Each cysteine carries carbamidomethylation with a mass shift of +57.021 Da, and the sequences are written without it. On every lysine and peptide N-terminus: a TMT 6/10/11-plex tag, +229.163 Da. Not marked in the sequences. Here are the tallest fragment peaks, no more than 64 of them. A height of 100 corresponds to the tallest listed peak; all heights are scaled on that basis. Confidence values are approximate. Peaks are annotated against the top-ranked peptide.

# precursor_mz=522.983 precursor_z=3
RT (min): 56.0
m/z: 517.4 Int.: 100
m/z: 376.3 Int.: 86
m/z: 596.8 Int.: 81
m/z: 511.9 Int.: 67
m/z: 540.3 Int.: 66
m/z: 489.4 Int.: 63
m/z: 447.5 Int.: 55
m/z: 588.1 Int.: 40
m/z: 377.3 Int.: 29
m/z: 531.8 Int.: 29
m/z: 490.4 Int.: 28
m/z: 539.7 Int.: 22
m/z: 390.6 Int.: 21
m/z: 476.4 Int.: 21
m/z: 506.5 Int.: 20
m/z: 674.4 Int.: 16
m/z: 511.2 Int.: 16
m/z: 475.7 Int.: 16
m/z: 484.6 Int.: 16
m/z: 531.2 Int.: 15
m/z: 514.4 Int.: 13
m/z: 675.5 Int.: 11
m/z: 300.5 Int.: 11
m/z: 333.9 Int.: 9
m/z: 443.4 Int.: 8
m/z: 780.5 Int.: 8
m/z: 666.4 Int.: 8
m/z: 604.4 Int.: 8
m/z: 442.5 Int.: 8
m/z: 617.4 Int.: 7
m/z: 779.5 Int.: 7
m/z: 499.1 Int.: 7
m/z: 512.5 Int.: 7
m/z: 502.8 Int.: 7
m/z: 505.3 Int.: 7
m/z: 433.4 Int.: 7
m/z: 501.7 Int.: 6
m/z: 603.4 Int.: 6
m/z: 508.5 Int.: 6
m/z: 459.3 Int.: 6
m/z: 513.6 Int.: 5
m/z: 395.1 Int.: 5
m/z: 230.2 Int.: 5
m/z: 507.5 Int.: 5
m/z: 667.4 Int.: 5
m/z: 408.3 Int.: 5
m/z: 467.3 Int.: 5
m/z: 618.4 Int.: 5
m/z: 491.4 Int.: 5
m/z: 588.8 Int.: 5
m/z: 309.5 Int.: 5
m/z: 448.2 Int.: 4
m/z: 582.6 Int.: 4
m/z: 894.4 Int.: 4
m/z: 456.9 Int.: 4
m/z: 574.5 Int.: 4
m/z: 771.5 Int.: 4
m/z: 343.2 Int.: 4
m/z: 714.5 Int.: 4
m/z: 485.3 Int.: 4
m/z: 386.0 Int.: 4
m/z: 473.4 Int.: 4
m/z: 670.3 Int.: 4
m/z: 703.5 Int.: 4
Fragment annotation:
mz,ion
376.3,y1
489.4,y2
617.4,y3
674.4,y4
666.4,b4
333.9,b4^2
779.5,b5
390.6,b5^2
447.5,b6^2
475.7,b7^2
539.7,b8^2
596.8,b9^2
531.2,b8-NH3^2 or b8-H2O^2
517.4,parent-H2O^3
377.3,y1+i
490.4,y2+i
Potential peptides:
1. HLGELNGQLK	0.95
Modified residues: only the fixed ones
Taxon: Homo sapiens

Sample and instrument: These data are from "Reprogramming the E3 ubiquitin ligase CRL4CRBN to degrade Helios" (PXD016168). The sample was obtained from Homo sapiens. Conditions of this sample: run type: fraction series; strain: Jurkat; material: cells; health: T-cell acute lymphoblastic leukemia cell line; time: 4 hours; tmt channels: vehicle (DMSO) x3, ALV1 1 µM, ALV2 1 µM; fraction: 7. Digestion: trypsin. How were the spectra acquired? On Orbitrap Fusion Lumos, using CID. MS2 resolution: low (0.5 m/z tolerance).